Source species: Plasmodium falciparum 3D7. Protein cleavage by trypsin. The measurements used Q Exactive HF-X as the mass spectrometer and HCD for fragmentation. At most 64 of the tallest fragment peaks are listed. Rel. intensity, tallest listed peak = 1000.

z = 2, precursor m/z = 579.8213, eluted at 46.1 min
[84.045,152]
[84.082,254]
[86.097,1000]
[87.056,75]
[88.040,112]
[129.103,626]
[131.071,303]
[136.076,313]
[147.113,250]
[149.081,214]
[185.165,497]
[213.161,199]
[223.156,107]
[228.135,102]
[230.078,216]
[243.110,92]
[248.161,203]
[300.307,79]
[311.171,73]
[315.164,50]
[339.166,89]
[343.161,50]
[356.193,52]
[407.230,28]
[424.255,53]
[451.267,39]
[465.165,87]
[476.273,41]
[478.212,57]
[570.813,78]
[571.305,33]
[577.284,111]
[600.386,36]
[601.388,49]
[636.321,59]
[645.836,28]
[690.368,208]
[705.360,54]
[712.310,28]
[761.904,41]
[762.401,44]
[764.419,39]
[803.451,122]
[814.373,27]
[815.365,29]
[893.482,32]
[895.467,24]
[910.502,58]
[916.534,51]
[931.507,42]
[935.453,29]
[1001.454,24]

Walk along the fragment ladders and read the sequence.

With a charge of 2+, the precursor at m/z 579.8213 amounts to 1157.628 Da as a neutral molecule.

Take water plus a proton (19.018) as the start and read the y series from the C-terminus:
y1 147.113: +128.095 = K
y2 248.161: +101.048 = T
y4 478.212: +230.051 = possibly D + D
y5 577.284: +99.072 = V
y6 690.368: +113.084 = L/I
y7 803.451: +113.083 = L/I
y8 916.534: +113.083 = L/I
Last y ion to MH+: 242.10 = a mass that would fit N + Q

Reading the b ions from the N-terminus, with a proton (1.007) as the start:
b2 243.110: +242.103 = a mass that would fit N + Q
b3 356.193: +113.083 = L/I

That gives {242.103}LLLV{230.051}TK; these steps do not settle the rest. Leu and Ile weigh the same, so both are written L.

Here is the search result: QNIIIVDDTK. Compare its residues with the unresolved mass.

242.103 = QN (calculated 242.102)
230.051 = DD (calculated 230.054)
Total: 1157.629 Da calculated, 1157.628 Da from the precursor.

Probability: 99%
Assignments:
mz,ion
84.045,Imm-Q-NH3
84.082,Imm-K-NH3
86.097,Imm-L/I
87.056,Imm-N
88.040,Imm-D
129.103,y(1)-H2O+
147.113,y(1)+
243.110,b(2)+
248.161,y(2)+
339.166,b(3)-NH3+
356.193,b(3)+
451.267,b(4)-H2O+
478.212,y(4)+
570.813,p-H2O++
571.305,p-NH3++
577.284,y(5)+
690.368,y(6)+
803.451,y(7)+
893.482,b(8)-H2O+
916.534,y(8)+